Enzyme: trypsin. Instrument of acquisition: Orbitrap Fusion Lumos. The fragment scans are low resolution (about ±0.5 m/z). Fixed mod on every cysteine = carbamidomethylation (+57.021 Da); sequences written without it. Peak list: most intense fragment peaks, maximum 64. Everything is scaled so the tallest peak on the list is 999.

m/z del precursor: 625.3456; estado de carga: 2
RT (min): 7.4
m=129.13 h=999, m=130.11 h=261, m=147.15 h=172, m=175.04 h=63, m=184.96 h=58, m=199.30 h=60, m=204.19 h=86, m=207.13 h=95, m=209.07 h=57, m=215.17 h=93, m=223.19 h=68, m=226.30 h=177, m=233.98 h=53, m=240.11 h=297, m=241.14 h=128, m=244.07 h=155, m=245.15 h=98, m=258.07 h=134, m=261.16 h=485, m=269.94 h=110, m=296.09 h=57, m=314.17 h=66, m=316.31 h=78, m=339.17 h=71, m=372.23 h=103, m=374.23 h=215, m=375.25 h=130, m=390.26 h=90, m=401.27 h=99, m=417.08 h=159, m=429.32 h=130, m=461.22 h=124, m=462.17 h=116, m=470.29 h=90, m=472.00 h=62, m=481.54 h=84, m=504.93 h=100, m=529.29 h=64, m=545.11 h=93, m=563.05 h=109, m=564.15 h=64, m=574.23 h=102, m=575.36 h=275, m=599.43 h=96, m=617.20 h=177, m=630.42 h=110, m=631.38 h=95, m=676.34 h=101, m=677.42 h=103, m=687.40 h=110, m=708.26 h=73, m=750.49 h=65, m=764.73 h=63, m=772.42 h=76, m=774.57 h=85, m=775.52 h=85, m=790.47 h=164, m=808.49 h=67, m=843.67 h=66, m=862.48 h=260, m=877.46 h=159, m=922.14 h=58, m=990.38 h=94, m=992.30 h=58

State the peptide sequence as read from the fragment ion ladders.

Precursor at m/z 625.3456 and 2+, hence neutral mass 1248.677 Da.

From a start of water plus a proton (19.018), the y ions read from the C-terminal end:
y1 147.15: +128.13 = K/Q
y2 261.16: +114.01 = N
y3 374.23: +113.07 = L/I
y4 461.22: +86.99 = S
y5 574.23: +113.01 = L/I
y6 687.40: +113.17 = L/I
y7 774.57: +87.17 = S
How far from the last y ion to MH+? 475.11 = a stretch of undetermined residues

Reading from the N-terminal end, the b series starts at a proton (1.007):
b2 258.07: +257.06 = a gap that could be A + W, or C(+57.02) + P, or E + K/Q, or R + T
b 676.34: +418.27 = a stretch of undetermined residues

b 258.07 plus y 774.57 differs from the neutral mass plus two protons by 218.05 = a gap that could be A + F, or A + M(+15.99), or M + S

Together the steps give [gap 257.06][gap 218.05]SLLSLN(K/Q), with each open stretch written as its mass. Mass does not tell L from I, so L stands for either.

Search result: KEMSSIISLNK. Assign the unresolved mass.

Gap 257.06 -> KE (257.138)
Gap 218.05 -> MS (218.073)
Whole peptide: calculated 1248.675 Da, measured 1248.677.

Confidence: 99%
Fragment ions:
ion	m/z
y1	147.15
y2	261.16
y3	374.23
y4	461.22
y5	574.23
y6	687.40
y7	774.57
b2	258.07
b6	676.34
y1-H2O	129.13
y2-NH3	244.07
b2-H2O	240.11
b7-NH3	772.42